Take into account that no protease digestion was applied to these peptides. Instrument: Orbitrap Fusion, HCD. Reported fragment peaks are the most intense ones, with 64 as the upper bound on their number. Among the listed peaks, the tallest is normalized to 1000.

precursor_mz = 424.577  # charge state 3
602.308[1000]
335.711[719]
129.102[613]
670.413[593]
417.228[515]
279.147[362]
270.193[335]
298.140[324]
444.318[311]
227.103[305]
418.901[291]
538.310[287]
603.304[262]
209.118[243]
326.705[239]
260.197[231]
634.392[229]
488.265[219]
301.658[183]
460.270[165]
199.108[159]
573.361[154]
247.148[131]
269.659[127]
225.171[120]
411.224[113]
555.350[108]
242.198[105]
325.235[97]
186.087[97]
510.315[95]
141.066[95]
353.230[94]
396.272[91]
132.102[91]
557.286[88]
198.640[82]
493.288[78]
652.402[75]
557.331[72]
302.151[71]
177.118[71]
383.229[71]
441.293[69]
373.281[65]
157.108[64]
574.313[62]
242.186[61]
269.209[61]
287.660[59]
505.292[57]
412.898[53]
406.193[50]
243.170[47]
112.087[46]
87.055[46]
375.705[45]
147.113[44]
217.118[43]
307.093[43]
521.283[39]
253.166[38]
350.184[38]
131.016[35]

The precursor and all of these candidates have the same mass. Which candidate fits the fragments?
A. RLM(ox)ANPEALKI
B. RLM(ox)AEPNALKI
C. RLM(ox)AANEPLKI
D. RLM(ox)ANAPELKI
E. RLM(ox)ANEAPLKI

Answer: A, RLM(ox)ANPEALKI.

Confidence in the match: almost certain, 99%
Peak annotations:
N immonium 87.06
R-NH3 immonium 112.09
y1 132.10
int(AN) 186.09
int(PE-CO) 199.11
b3^2 209.12
int(PE) 227.10
y2-H2O 242.19
a2 242.20
y2-NH3 243.17
b2-NH3 253.17
y2 260.20
b2 270.19
int(PEA) 298.14
b5^2 301.66
y6-H2O^2 326.71
y6^2 335.71
b6^2 350.18
b3-CH4SO 353.23
y3 373.28
b7-NH3^2 406.19
int(PEAL) 411.22
b3 417.23
precursor-NH3^3 418.90
y4 444.32
a4 460.27
b4 488.27
b5-CH4SO 538.31
y5-H2O 555.35
y5 573.36
a5 574.31
b5 602.31
y6-H2O 652.40
y6 670.41